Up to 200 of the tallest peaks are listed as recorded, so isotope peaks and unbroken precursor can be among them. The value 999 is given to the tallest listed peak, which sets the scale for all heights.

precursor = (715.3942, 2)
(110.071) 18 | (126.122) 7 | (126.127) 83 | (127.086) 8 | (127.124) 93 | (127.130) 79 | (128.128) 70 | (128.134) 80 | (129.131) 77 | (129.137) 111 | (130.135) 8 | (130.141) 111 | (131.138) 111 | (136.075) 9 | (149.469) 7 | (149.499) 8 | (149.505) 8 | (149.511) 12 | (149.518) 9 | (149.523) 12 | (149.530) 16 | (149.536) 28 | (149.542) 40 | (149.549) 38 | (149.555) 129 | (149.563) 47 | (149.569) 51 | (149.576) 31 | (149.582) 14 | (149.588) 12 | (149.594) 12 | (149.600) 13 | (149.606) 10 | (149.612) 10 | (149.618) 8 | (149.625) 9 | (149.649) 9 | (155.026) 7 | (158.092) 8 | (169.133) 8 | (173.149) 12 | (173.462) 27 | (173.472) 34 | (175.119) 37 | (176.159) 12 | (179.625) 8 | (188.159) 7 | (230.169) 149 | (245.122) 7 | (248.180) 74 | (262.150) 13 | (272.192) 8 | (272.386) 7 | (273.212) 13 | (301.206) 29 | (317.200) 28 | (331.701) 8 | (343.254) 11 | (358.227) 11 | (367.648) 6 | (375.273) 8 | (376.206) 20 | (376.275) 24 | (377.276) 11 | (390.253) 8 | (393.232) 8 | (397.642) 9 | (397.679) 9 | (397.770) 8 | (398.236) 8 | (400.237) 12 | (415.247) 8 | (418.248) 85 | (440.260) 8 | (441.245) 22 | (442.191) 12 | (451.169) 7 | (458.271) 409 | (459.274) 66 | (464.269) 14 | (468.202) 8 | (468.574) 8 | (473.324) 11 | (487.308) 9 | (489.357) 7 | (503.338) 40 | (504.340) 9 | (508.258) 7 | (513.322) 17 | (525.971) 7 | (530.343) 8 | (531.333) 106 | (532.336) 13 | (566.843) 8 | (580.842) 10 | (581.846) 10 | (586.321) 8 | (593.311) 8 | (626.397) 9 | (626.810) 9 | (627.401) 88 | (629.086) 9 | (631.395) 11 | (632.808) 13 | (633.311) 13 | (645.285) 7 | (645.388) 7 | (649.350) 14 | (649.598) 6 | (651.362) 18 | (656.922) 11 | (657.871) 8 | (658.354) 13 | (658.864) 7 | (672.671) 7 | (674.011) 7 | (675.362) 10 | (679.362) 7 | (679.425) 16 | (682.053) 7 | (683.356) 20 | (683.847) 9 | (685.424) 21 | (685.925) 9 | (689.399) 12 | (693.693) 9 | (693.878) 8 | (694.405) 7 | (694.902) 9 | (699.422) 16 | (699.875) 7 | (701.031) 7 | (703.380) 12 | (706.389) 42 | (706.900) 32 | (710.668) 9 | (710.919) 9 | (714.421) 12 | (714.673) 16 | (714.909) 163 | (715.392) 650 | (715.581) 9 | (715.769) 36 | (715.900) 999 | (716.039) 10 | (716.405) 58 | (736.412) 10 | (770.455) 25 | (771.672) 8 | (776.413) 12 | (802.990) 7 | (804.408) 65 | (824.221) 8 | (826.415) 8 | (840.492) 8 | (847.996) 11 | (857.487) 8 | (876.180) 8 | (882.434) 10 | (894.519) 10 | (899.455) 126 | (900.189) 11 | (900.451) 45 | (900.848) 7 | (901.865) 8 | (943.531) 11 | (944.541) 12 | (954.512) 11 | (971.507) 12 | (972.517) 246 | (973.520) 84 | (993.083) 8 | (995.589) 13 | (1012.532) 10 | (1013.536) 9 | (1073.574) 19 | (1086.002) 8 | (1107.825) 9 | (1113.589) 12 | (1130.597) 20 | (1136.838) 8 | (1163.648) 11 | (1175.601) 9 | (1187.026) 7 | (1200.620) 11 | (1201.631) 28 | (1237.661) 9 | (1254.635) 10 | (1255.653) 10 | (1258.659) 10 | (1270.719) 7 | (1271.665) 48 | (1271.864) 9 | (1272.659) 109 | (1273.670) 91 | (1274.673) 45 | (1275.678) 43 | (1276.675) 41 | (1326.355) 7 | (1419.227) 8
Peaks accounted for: [(175.119, "y1 +R"), (262.150, "y2 +S"), (458.271, "y4 +PV"), (899.455, "y9"), (1012.532, "y10 +I"), (1113.589, "y11 +T"), (317.200, "b1 +[TMT6plex]-S"), (418.248, "b2 +T"), (531.333, "b3 +I"), (699.422, "b5 +PA"), (770.455, "b6 +A"), (857.487, "b7 +S"), (972.517, "b8 +D"), (158.092, "y1-NH3"), (245.122, "y2-NH3"), (440.260, "y4-H2O"), (441.245, "y4-NH3"), (882.434, "y9-NH3"), (400.237, "b2-H2O"), (513.322, "b3-H2O"), (954.512, "b8-H2O"), (1237.661, "b11-H2O"), (390.253, "a2"), (503.338, "a3"), (706.389, "precursor-H2O++"), (715.392, "precursor++"), (442.191, "internal PAASD"), (230.169, "tag ion"), (126.122, "reporter ion"), (126.127, "reporter ion"), (127.124, "reporter ion"), (127.130, "reporter ion"), (128.128, "reporter ion"), (128.134, "reporter ion"), (129.131, "reporter ion"), (129.137, "reporter ion"), (130.135, "reporter ion"), (130.141, "reporter ion"), (131.138, "reporter ion"), (459.274, "y4 isotope"), (504.340, "a3 isotope"), (532.336, "b3 isotope"), (715.900, "precursor++ isotope"), (716.405, "precursor++ 2nd isotope"), (900.451, "y9 isotope"), (973.520, "b8 isotope"), (1013.536, "y10 isotope")]
Suggested sequence: [TMT6plex]-STIPAASDPVSR
How sure: 0.99
Modified residues: a TMT 6/10/11-plex tag on the N-terminus; Elemental formula: C58[13C]4H105N16[15N]O21; Calculated mass: 1428.7775 Da; Explained intensity: 62%; Bond coverage: 9 of 11; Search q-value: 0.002; Protein match: TAP42-like protein (CTHT_0032550, G0S579); Protein positions: 138-149; Protein's organism: Chaetomium thermophilum; Observed mass: 1428.774 Da; Stretches of unproven order: P4-A5, P9-V10

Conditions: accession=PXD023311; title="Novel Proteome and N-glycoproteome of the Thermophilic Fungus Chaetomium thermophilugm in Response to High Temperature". The sample analysed here came from Thermochaetoides thermophila. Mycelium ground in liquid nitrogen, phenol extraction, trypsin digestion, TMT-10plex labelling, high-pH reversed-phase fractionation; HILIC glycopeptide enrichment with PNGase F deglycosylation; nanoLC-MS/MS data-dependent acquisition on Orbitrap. Experimental condition: strain: CGMCC 3.17990; material: mycelium; medium: CCM medium; time: 3 days growth; temperature: 30, 50 and 55 °C mixed in one TMT set; fraction: 17. Digestion was done with trypsin. Mass spectrometer: Q Exactive Plus. Fragmentation method: HCD.